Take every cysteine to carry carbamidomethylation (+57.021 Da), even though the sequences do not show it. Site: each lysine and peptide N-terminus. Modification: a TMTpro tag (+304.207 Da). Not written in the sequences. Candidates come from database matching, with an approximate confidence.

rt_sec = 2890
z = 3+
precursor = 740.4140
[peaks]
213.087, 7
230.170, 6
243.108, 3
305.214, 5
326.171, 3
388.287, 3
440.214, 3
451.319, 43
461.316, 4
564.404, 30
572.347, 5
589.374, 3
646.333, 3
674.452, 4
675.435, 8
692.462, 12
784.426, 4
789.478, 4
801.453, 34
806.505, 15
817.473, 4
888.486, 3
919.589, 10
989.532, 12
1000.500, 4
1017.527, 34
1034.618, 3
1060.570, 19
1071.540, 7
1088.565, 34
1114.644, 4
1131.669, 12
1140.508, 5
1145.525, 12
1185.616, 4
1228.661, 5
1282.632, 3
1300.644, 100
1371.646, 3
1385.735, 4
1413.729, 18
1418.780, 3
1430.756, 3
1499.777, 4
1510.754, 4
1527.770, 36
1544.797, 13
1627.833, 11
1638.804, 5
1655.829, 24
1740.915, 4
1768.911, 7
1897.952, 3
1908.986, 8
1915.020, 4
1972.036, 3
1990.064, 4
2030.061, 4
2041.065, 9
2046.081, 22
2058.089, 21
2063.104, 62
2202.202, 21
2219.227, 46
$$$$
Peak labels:
mz,ion
1300.644,b9
2219.227,p
451.319,y1
1527.770,b11
1088.565,b7
801.453,b4
1017.527,b6
564.404,y2
1655.829,b12
1060.570,a7
1413.729,b10
806.505,y4
1131.669,y7
692.462,y3
989.532,a6
1627.833,a12
919.589,y5
675.435,y3-NH3
1071.540,b7-NH3
213.087,internal PD
1768.911,b13
305.214,whole tag
572.347,b2-NH3
1638.804,b12-NH3
1000.500,b6-NH3
1114.644,y7-NH3
1499.777,a11
674.452,y3-H2O
789.478,y4-NH3
1185.616,b8
1740.915,y13-H2O
1510.754,b11-NH3
461.316,b1
784.426,b4-NH3
1385.735,a10
1418.780,y10
1034.618,y6
440.214,internal PDLN
1282.632,b9-H2O
888.486,b5
326.171,internal PDL
589.374,b2
243.108,internal NQ
Candidate sequences:
1. RQPDSEAPDLNQLK (0.99)
Elemental formula: C83[13C]14H161N23[15N]4O31
Calculated monoisotopic mass: 2218.2203 Da
Precursor error: -0.1 ppm
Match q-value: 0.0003
Source protein: KIAA1671 homolog (Kiaa1671, A0A8I6AS67)
Protein positions: 85-98
Protein's organism: Rattus norvegicus

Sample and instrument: Taxonomy: Rattus norvegicus. Conditions of this sample: material: hippocampus; time: young adult (8 weeks old at start); tmt mix: ethanol gavage and water gavage rats; fraction: 20. Digestion: trypsin. Source instrument: Q Exactive HF.